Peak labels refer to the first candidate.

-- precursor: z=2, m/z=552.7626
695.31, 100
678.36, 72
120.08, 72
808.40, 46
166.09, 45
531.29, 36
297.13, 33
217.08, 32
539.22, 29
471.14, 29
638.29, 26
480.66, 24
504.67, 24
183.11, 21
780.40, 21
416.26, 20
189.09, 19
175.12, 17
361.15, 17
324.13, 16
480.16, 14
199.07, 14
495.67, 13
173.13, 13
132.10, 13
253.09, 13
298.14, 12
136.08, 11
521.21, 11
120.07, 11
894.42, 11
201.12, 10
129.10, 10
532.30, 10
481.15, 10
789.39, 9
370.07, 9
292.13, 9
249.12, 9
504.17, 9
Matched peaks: y1 = 166.09, y2 = 297.13, b2 = 253.09, b3 = 324.13, b5 = 539.22, b6 = 638.29, b7 = 695.31, b8 = 808.40, b5-H2O = 521.21, a8 = 780.40, imm(F) = 120.08
Ranked matches: {"DHATNVGIMF": "99%"}
Modifications: none
Formula: C48H73N13O15S
Monoisotopic mass: 1103.5070 Da
Precursor mass error: +3.3 ppm
Bond coverage: 7 of 9
Protein match: Fumarylacetoacetase isoform X1 (fah, A0AC58FY41)
Protein positions: 133-142
Observed mass: 1103.511 Da
Residues whose order the peaks leave open: D1-H2, T4-N5

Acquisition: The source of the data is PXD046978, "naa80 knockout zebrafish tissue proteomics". Sample from Danio rerio. Conditions of this sample: material: gut; genotype: wild type. The digest was prepared with trypsin. Instrument = Orbitrap Exploris 480; fragmentation = HCD.